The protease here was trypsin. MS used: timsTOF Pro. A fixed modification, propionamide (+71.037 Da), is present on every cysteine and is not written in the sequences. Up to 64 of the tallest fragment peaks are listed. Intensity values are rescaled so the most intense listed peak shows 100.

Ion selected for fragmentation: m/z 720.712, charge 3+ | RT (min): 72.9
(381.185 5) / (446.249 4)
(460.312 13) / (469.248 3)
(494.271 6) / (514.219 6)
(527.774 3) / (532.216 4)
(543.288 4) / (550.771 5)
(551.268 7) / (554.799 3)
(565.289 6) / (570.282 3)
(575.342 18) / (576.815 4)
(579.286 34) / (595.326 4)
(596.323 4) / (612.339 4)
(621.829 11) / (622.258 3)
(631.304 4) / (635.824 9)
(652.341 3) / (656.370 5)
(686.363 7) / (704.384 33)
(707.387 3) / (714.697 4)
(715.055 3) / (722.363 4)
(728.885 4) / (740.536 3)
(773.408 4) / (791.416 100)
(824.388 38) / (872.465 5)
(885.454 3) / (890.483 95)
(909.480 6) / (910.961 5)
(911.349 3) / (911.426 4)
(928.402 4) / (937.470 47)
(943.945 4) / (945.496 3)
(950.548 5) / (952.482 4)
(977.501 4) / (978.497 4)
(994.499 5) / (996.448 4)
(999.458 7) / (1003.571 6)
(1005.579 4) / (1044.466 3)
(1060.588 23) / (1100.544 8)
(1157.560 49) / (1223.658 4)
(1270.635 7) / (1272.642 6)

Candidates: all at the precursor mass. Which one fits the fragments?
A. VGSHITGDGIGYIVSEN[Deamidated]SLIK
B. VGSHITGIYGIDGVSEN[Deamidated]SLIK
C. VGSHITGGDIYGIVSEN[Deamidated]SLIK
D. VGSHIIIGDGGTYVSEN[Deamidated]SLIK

Pick C, VGSHITGGDIYGIVSEN[Deamidated]SLIK. Number of matched b and y ions: 21 for A, 12 for B, 23 for C and 10 for D.

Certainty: near certain, 99%
Identified fragments:
* 791.42 = y7
* 890.48 = y8
* 1157.56 = b12
* 937.47 = b10
* 824.39 = b9
* 579.29 = b12++
* 704.38 = y6
* 1060.59 = y10
* 575.34 = y5
* 460.31 = y4
* 635.82 = b13++
* 1100.54 = b11
* 1270.64 = b13
* 686.36 = y6-H2O
* 551.27 = b11++ iso1
* 909.48 = a10
* 1003.57 = y9
* 494.27 = b5
* 381.19 = b4
* 872.47 = y8-H2O
* 550.77 = b11++
* 612.34 = y11++
* 714.70 = p-H2O+++
* 728.89 = b15++
* 773.41 = y7-H2O
* 1223.66 = y11
* 595.33 = b6
* 652.34 = b7
* 570.28 = b12-H2O++
* 469.25 = b10++